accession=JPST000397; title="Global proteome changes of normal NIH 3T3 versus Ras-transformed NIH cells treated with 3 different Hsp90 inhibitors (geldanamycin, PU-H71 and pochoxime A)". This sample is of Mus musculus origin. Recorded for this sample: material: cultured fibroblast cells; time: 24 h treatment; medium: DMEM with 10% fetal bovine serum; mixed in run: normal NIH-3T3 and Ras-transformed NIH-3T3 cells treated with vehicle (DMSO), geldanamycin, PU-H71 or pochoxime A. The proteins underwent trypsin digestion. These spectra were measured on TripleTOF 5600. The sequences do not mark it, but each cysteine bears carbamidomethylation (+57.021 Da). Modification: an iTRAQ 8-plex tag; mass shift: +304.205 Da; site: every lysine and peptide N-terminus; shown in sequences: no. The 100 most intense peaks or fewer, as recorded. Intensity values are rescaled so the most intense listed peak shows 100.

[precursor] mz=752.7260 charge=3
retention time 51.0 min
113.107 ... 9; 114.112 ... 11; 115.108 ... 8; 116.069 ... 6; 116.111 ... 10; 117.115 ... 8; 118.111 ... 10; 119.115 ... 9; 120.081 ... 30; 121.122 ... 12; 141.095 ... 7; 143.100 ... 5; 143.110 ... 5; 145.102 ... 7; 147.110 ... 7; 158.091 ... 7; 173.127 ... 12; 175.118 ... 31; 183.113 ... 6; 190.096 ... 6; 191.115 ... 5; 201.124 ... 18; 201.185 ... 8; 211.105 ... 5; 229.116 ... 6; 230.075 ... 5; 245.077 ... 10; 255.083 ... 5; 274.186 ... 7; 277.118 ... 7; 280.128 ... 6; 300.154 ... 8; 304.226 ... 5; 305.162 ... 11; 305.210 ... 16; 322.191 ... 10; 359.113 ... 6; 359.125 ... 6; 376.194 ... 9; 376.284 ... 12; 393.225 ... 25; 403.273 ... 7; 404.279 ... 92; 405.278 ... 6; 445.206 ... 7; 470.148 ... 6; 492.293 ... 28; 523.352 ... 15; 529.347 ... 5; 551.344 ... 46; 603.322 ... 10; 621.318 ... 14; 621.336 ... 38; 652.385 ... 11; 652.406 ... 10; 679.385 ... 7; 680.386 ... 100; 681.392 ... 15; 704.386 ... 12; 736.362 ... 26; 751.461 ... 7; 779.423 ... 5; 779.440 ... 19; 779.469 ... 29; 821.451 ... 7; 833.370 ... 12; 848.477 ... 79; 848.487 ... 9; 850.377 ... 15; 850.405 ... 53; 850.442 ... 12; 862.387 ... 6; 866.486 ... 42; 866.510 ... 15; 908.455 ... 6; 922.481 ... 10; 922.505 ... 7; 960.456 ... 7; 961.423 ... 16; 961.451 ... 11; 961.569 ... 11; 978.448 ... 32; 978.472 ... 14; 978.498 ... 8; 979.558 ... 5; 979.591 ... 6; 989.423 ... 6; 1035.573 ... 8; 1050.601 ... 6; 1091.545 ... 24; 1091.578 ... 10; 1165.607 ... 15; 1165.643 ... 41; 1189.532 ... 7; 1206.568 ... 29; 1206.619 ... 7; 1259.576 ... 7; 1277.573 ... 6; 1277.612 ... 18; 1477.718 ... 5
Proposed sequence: VFEVSLADLQNDEVAFR
Confidence: firm
Formula: C94[13C]7H158N25[15N]O32; Calculated monoisotopic mass: 2255.1741 Da; Share of listed intensity explained: 71%; Cleavages seen: 16 of 16
Peak labels: {"175.118": "y1", "322.191": "y2", "393.225": "y3", "492.293": "y4", "621.336": "y5", "736.362": "y6", "850.405": "y7", "978.472": "y8", "1091.545": "y9", "1206.568": "y10", "1277.612": "y11", "1477.718": "y13", "404.279": "b1", "551.344": "b2", "680.386": "b3", "779.469": "b4", "866.486": "b5", "979.591": "b6", "1050.601": "b7", "1165.643": "b8", "158.091": "y1-NH3", "305.162": "y2-NH3", "376.194": "y3-NH3", "603.322": "y5-H2O", "833.370": "y7-NH3", "960.456": "y8-H2O", "961.451": "y8-NH3", "1189.532": "y10-NH3", "848.477": "b5-H2O", "961.569": "b6-H2O", "376.284": "a1", "523.352": "a2", "652.406": "a3", "751.461": "a4", "173.127": "SL-CO internal", "183.113": "SL-H2O internal", "201.124": "SL internal", "229.116": "EV internal", "230.075": "ND internal", "245.077": "DE internal", "277.118": "FE internal", "300.154": "LAD internal", "305.210": "cleaved tag", "113.107": "reporter", "114.112": "reporter", "115.108": "reporter", "116.111": "reporter", "117.115": "reporter", "118.111": "reporter", "119.115": "reporter", "121.122": "reporter", "681.392": "b3 isotope"}